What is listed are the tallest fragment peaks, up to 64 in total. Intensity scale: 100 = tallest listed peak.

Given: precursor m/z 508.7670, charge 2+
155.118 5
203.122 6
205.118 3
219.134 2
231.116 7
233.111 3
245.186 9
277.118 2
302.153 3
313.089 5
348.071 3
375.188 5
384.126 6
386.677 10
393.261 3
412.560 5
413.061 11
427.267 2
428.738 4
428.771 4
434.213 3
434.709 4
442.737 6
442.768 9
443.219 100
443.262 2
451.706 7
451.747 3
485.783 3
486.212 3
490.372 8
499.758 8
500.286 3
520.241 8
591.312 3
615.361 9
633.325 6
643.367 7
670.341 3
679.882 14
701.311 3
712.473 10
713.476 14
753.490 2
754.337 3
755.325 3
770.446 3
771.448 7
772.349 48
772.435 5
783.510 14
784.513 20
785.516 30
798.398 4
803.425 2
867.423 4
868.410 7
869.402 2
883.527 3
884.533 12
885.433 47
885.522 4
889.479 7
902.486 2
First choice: QLDETNALL
How sure: probable
Next best: AEIENLQSL [unlikely]
Different peptides fit this precursor.
Mods: none
Chemical formula: C43H73N11O17
Calculated mass: 1015.5186 Da
Error: +0.8 ppm
Backbone bonds with an ion: 3 of 8
Measured neutral mass: 1015.519 Da
Peak labels, assuming the first: {"y2": 245.186, "b6": 701.311, "b7": 772.349, "b8": 885.433, "b7-H2O": 754.337, "b7-NH3": 755.325, "b8-H2O": 867.423, "b8-NH3": 868.410, "parent-H2O^2+": 499.758}

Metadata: Sample organism: Homo sapiens. Recorded for this sample: material: CD34-enriched hematopoietic progenitor cells from mobilized blood; clinical group: benign (no hematological malignancy); extract: HLA class I peptides (W6/32 immunoaffinity); method: nano-LC-MS/MS, Orbitrap Fusion Lumos, CID, positive. The peptides under study were measured in the absence of a protease digestion step. Fragmentation technique: CID.